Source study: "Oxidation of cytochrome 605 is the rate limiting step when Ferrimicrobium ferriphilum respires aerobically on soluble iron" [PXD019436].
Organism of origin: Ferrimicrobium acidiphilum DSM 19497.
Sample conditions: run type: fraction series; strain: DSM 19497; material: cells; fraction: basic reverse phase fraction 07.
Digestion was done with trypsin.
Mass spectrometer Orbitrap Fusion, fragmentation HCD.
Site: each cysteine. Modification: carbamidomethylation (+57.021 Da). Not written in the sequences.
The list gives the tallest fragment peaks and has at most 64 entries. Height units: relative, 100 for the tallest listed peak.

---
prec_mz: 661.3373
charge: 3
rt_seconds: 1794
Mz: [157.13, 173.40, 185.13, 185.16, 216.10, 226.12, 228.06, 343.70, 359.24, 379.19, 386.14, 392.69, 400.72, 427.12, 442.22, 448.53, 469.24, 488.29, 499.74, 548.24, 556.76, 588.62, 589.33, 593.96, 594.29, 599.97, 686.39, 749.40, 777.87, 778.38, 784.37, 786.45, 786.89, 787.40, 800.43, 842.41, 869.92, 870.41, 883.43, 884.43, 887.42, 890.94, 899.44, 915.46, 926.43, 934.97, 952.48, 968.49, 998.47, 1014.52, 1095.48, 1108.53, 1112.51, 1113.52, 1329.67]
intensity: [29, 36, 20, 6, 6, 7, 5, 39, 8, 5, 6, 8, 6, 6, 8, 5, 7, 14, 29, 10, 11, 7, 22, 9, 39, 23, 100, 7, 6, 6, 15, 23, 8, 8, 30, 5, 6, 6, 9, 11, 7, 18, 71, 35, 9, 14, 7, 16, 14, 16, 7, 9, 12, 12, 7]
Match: LAPQKDWEVN[Deamidated]NPTELAR
Match probability: 98%
Modified residues: deamidation on N10
Formula: C87H136N24O29
Calculated monoisotopic mass: 1980.9905 Da
Bond coverage: 10 of 16
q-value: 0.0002
From protein: Catalase-peroxidase (katG, A0A0D8FQQ1)
Protein positions: 492-508
Species: Ferrimicrobium acidiphilum
Stretches of unproven order: P3-Q4, K5-E8, L15-R17
Fragment annotation:
| m/z | ion |
|---|---|
| 157.13 | a2 |
| 185.13 | b2 |
| 226.12 | PQ internal |
| 343.70 | y6++ |
| 359.24 | y3 |
| 400.72 | y7++ |
| 469.24 | PQKD internal |
| 488.29 | y4 |
| 589.33 | y5 |
| 599.97 | y15+++ |
| 686.39 | y6 |
| 778.38 | y13-NH3++ |
| 784.37 | PQKDWE internal |
| 786.89 | y13++ |
| 787.40 | y13++ isotope |
| 800.43 | y7 |
| 842.41 | y14-NH3++ |
| 890.94 | y15-NH3++ |
| 899.44 | y15++ |
| 915.46 | y8 |
| 934.97 | y16++ |
| 968.49 | b8 |
| 1014.52 | y9 |